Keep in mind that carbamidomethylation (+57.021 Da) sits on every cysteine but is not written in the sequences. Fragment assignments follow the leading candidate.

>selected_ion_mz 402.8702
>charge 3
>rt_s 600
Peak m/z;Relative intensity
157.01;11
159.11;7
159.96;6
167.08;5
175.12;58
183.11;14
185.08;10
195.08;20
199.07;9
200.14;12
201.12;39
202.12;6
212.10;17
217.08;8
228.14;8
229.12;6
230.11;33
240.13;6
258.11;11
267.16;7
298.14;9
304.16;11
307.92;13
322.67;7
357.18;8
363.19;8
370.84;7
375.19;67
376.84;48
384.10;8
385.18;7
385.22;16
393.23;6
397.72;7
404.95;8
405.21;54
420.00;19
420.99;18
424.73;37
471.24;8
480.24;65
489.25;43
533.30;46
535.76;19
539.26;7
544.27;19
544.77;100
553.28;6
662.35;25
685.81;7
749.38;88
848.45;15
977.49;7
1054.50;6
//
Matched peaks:
mz,ion
175.12,y1
199.07,int(SE-18)
201.12,int(EV-28)
202.12,a2
212.10,b2-18
217.08,int(SE)
229.12,int(EV)
230.11,b2
258.11,int(QE)
267.16,y4^2
304.16,y2
322.67,y5-18^2
375.19,y6^2
405.21,y3
424.73,y7^2
480.24,y8-18^2
489.25,y8^2
533.30,y4
544.27,y9-18^2
544.77,y9-17^2
553.28,y9^2
662.35,y5
749.38,y6
848.45,y7
977.49,y8
Call: TQEVSEKTER (confidence 0.99)
Elemental formula: C48H83N15O21
Theoretical neutral mass: 1205.5888 Da
Error: -0.0 ppm
Explained intensity: 70%
Bonds covered: 9 of 9
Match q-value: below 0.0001
From protein: Small ribosomal subunit biogenesis GTPase RsgA (rsgA, O66555)
Species: Aquifex aeolicus
Residues the ladder does not order: none

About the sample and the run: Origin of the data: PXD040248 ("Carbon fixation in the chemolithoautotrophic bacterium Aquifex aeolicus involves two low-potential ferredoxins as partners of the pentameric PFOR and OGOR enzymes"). Species: Aquifex aeolicus. Peptides were generated by digestion with trypsin. Fragmentation was carried out by HCD, with Q Exactive as the instrument.